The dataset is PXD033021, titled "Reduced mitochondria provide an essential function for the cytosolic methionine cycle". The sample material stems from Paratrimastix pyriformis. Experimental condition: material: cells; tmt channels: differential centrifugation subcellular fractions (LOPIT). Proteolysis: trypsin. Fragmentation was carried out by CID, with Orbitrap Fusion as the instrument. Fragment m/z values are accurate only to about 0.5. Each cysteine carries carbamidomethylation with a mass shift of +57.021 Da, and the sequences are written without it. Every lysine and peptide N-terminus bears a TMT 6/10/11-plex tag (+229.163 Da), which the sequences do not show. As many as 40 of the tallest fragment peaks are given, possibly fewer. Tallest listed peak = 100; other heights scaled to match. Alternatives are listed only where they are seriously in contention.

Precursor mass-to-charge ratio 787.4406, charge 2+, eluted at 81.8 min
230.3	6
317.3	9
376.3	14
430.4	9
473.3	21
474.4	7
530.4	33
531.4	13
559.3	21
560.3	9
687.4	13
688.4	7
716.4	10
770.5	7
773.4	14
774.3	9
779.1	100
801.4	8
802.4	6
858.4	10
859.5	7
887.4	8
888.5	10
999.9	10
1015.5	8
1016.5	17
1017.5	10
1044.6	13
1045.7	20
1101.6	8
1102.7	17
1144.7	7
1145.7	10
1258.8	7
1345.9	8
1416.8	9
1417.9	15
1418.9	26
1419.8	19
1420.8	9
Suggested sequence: SIEQNGWGPK
Estimated probability: 99%
Molecular formula: C65[13C]8H114N16[15N]2O20; Bonds covered: 9 of 9; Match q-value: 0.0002; Organism: Paratrimastix pyriformis; Precursor neutral mass: 1572.867 Da; Order not fixed by the main ion series: none
Matched peaks:
ion	m/z
y1	376.3
y2	473.3
y3	530.4
y4	716.4
y5	773.4
y6	887.4
y7	1015.5
y8	1144.7
b1	317.3
b2	430.4
b3	559.3
b4	687.4
b5	801.4
b6	858.4
b7	1044.6
b8	1101.6
a7	1016.5
y2 isotope	474.4
b3 isotope	560.3
b4 isotope	688.4
y5 isotope	774.3
b6 isotope	859.5